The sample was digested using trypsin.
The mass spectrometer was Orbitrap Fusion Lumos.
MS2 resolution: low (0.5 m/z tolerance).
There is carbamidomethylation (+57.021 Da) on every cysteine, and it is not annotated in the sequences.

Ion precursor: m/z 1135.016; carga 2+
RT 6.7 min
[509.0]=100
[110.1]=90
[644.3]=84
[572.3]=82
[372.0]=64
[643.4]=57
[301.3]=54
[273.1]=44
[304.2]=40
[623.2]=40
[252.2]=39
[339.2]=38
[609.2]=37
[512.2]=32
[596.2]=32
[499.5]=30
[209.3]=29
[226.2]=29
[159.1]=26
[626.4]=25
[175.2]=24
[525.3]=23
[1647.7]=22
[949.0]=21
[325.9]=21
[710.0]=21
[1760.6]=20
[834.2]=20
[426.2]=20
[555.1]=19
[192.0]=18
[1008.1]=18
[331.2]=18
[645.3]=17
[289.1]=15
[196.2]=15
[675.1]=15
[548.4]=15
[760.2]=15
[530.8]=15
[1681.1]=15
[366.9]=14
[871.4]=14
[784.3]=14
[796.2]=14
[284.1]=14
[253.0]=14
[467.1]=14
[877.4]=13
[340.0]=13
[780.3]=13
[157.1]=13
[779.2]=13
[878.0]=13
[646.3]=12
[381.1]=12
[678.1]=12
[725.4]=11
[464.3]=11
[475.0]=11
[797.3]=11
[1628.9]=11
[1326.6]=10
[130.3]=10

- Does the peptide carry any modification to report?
  No, there is none to report.

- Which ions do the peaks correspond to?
  Imm-H = 110.1, y1-H2O = 157.1, Imm-W = 159.1, y1 = 175.2, a2 = 273.1, b2-NH3 = 284.1, b2 = 301.3, y2 = 304.2, b3 = 372.0, y4 = 475.0, b4 = 509.0, y5 = 572.3, b5 = 623.2, y6-NH3 = 626.4, y6 = 643.4, b7-H2O = 779.2, b7-NH3 = 780.3, y17 = 1760.6

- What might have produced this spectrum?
  NWAHNSSVEASSNLEAPGNER
How sure: near certain, 99%

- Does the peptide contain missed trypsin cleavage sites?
  Zero missed sites.